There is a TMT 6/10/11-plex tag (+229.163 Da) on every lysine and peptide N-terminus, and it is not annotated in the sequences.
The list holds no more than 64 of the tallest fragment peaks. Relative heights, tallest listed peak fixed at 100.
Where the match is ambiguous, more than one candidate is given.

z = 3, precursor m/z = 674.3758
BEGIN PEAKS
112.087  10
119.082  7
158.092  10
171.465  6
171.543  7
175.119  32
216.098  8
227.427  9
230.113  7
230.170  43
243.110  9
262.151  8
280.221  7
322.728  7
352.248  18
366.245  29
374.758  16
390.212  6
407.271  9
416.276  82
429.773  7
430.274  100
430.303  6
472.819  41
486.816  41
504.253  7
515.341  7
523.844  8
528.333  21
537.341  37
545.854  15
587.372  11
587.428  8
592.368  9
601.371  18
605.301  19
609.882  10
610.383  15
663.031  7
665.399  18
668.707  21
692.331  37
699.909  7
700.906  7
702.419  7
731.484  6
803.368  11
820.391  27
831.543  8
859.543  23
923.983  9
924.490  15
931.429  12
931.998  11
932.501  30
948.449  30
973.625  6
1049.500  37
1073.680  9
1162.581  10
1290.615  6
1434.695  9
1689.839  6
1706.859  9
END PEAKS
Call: KGSQITQQSTNQSR
Probability: 0.99
PTMs: only the fixed ones | Chemical formula: C77[13C]8H147N25[15N]2O29 | Cleavages seen: 13 of 13 | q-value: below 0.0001 | Source protein: Cyclin-dependent kinase 9 (CDK9, P50750) | Location: 345-358 | Taxon: Homo sapiens | Order not fixed by the main ion series: none
Peak identities:
- 175.119: y1
- 262.151: y2
- 390.212: y3
- 504.253: y4
- 605.301: y5
- 692.331: y6
- 820.391: y7
- 948.449: y8
- 1049.500: y9
- 1162.581: y10
- 1434.695: y13
- 587.428: b1
- 322.728: b2^2
- 731.484: b3
- 366.245: b3^2
- 859.543: b4
- 430.274: b4^2
- 486.816: b5^2
- 1073.680: b6
- 537.341: b6^2
- 601.371: b7^2
- 665.399: b8^2
- 158.092: y1-17
- 803.368: y7-17
- 931.429: y8-17
- 528.333: b6-18^2
- 592.368: b7-18^2
- 699.909: b9-18^2
- 831.543: a4
- 668.707: p-17^3
- 216.098: internal SQ
- 230.113: internal TQ
- 243.110: internal NQ
- 112.087: immonium R-17
- 230.170: tag ion

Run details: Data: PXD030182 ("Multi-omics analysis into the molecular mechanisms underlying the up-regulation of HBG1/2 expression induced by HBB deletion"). The sample was prepared from Homo sapiens. Sample details: strain: HUDEP2; material: cells; mixed conditions: wild type and HBB knockout. The sample was digested using trypsin. Spectra were acquired by HCD fragmentation; the instrument was LTQ Orbitrap.